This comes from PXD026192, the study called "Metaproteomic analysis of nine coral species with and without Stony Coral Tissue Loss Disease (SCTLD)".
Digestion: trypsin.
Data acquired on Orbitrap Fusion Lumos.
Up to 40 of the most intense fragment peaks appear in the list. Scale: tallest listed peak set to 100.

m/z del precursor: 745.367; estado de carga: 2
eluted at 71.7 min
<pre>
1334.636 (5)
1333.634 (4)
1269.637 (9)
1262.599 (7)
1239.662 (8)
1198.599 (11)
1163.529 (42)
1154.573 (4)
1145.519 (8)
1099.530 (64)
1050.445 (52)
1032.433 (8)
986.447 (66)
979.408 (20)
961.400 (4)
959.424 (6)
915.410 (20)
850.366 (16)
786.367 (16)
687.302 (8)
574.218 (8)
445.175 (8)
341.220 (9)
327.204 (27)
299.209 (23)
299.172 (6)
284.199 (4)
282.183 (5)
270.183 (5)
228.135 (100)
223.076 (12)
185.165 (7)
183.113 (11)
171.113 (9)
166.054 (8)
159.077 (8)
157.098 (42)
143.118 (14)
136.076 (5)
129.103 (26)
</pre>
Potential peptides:
1. GVAVIAEYLESLGM[+15.9949], carrying a sodium ion in place of a proton (+21.982 Da) at an undetermined site (90%)
Peak labels: a2 = 129.10, Imm-Y = 136.08, int(VA-28) = 143.12, b2 = 157.10, y2-64 = 159.08, y1 = 166.05, int(VA) = 171.11, y2 = 223.08, b3 = 228.14, int(VAV) = 270.18, int(AVI) = 284.20, a4 = 299.21, b4 = 327.20, y5 = 574.22, y6 = 687.30, y7-64 = 786.37, y7 = 850.37, y8-64 = 915.41, y8-18 = 961.40, y8 = 979.41, y9-64 = 986.45, y9-18 = 1032.43, y9 = 1050.45, y10-64 = 1099.53, y10-18 = 1145.52, b11 = 1154.57, y10 = 1163.53, y11-64 = 1198.60, y11 = 1262.60, y12-64 = 1269.64, y12 = 1333.63, y12 isotope = 1334.64